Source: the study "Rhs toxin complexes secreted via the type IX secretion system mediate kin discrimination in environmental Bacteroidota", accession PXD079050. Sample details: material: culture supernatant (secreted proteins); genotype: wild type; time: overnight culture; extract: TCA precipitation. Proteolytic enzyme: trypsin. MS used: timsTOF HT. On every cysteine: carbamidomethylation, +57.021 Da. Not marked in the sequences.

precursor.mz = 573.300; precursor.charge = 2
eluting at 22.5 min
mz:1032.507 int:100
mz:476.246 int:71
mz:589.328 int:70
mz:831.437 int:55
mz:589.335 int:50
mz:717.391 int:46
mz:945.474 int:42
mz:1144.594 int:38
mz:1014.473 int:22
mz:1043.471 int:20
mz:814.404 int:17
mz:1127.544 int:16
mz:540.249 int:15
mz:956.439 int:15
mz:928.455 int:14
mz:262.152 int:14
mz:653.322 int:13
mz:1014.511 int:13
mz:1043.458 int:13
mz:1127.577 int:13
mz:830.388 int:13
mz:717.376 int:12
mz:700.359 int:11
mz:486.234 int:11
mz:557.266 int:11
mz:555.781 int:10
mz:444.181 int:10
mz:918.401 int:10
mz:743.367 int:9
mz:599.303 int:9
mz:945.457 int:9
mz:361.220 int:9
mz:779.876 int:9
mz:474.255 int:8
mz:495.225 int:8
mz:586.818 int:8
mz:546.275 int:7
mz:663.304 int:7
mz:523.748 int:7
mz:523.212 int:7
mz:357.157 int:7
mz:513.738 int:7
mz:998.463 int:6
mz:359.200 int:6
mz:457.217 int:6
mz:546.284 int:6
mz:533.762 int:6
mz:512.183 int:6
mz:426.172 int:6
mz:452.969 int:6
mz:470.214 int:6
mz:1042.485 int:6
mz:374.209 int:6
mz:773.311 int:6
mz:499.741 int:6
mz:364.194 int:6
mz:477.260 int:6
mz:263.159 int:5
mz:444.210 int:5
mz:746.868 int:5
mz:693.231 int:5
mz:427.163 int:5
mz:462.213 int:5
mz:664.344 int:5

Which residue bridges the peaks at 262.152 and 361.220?
Between the peaks lies a gap of 99.068, matching valine (V), for which the residue mass is 99.068.

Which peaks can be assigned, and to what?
[(262.152, "y2"), (359.200, "y6^2+"), (361.220, "y3"), (444.181, "internal-SNNQ"), (476.246, "y4"), (540.249, "b5-NH3"), (557.266, "b5"), (589.328, "y5"), (653.322, "b6-NH3"), (700.359, "y6-NH3"), (717.391, "y6"), (814.404, "y7-NH3"), (831.437, "y7"), (928.455, "y8-NH3"), (945.474, "y8"), (1014.511, "y9-H2O"), (1032.507, "y9")]

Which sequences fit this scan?
ISNNQIDVSR
Reliability: confident
Other candidates: none